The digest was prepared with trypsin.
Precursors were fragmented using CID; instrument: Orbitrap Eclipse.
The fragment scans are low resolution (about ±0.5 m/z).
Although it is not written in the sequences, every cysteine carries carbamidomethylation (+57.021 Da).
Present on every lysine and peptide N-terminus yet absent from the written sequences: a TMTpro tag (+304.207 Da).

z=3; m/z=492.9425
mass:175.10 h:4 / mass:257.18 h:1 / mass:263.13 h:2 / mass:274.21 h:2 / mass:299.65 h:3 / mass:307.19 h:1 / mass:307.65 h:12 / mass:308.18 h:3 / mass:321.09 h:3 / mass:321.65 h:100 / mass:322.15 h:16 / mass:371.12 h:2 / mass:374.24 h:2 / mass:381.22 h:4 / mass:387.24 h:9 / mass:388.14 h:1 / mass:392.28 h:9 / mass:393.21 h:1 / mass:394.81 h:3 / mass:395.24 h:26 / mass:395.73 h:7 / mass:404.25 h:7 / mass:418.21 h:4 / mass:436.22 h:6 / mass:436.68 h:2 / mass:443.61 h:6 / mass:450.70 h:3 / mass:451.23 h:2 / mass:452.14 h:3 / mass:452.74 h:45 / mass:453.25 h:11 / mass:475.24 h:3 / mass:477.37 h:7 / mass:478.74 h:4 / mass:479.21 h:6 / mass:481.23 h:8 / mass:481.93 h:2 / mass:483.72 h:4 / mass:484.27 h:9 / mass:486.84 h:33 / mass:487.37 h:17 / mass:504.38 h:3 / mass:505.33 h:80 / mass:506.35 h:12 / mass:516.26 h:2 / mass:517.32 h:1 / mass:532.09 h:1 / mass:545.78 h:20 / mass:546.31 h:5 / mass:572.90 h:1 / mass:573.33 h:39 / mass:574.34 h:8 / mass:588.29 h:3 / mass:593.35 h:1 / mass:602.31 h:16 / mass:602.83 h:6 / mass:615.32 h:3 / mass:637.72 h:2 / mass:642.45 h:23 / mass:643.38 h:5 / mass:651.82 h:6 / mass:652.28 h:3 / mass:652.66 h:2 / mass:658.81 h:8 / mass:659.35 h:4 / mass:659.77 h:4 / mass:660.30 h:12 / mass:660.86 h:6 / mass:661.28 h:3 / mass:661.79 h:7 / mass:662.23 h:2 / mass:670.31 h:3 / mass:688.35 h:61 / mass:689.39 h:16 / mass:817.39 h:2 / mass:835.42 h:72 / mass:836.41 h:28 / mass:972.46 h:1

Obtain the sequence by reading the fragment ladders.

At charge 3+, a precursor m/z of 492.9425 gives a neutral mass of 1475.806 Da.

y ladder from the C-terminus, baseline water + proton = 19.018:
y1 175.10: +156.08 = R
y2 274.21: +99.11 = V
y3 387.24: +113.03 = L/I
y4 516.26: +129.02 = E
y5 573.33: +57.07 = G
y6 688.35: +115.02 = D
y7 835.42: +147.07 = F
y8 972.46: +137.04 = H
The last y ion falls 504.35 short of MH+, which corresponds to a gap (could be A + E, or L/I + S, or T + V, after taking off the terminal +304.21, in either order)

b series (read from the N-terminus; start 1.007, a proton):
b1 392.28: +391.27 = S with the terminal +304.21
b2 505.33: +113.05 = L/I
b3 642.45: +137.12 = H

Match = SLHFDGELVR, mass (calc.) = 1475.806 Da. The ladders do not distinguish L from I.

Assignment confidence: very strong
Ion assignments:
mz,ion
321.65,b3 2+
505.33,b2
835.42,y7
688.35,y6
452.74,b5 2+
573.33,y5
486.84,y8 2+
836.41,y7 isotope
395.24,b4 2+
642.45,b3
545.78,b7 2+
602.31,b8 2+
689.39,y6 isotope
506.35,b2 isotope
387.24,y3
392.28,b1
481.23,b6 2+
574.34,y5 isotope
477.37,a2
651.82,b9 2+
643.38,b3 isotope
418.21,y7 2+
175.10,y1
670.31,y6-H2O
274.21,y2
516.26,y4
388.14,y3 isotope
393.21,b1 isotope
972.46,y8